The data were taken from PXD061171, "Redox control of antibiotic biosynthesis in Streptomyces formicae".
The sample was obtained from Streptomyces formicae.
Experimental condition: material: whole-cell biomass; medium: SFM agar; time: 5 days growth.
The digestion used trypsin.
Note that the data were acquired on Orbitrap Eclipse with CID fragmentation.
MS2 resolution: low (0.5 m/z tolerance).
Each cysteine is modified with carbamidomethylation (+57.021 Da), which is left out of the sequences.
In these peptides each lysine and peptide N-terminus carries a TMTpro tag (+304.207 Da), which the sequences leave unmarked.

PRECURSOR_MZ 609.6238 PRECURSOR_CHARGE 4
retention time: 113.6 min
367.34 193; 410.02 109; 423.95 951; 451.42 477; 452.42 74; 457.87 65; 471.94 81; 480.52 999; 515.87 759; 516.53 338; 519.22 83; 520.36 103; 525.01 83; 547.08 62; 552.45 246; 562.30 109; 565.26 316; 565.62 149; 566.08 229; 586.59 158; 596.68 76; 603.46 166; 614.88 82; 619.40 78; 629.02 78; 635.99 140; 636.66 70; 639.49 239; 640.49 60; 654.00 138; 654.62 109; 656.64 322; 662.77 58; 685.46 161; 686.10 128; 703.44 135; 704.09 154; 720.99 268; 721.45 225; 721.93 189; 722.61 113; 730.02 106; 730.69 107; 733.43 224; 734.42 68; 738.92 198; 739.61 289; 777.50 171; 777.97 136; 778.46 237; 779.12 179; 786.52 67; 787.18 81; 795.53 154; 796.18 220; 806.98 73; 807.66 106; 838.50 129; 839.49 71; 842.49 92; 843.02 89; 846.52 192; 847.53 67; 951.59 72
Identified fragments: 451.42 y1+; 552.45 y2+; 639.49 y3+; 547.08 y8++; 654.00 y10++; 703.44 y11++; 795.53 y13++; 520.36 b2+; 619.40 b3+; 733.43 b4+; 846.52 b5+; 423.95 b5++; 480.52 b6++; 515.87 b7++; 614.88 b9++; 778.46 b12++; 806.98 b13++; 842.49 b14++; 786.52 y13-H2O++; 452.42 y1+ 13C; 640.49 y3+ 13C; 734.42 b4+ 13C; 847.53 b5+ 13C
ID: SQVNIIAVVDVIGALSTK
Confidence: 99%
Formula: C97[13C]14H193N23[15N]4O32 | Intensity explained: 48% | Cleavages seen: 15 of 17 | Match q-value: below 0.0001 | Source protein: Uncharacterized protein (KY5_6406c, A0A291QIV9) | Position in protein: 8-25 | Protein's organism: Streptomyces formicae | Order taken from the database: S1-Q2, V11-I12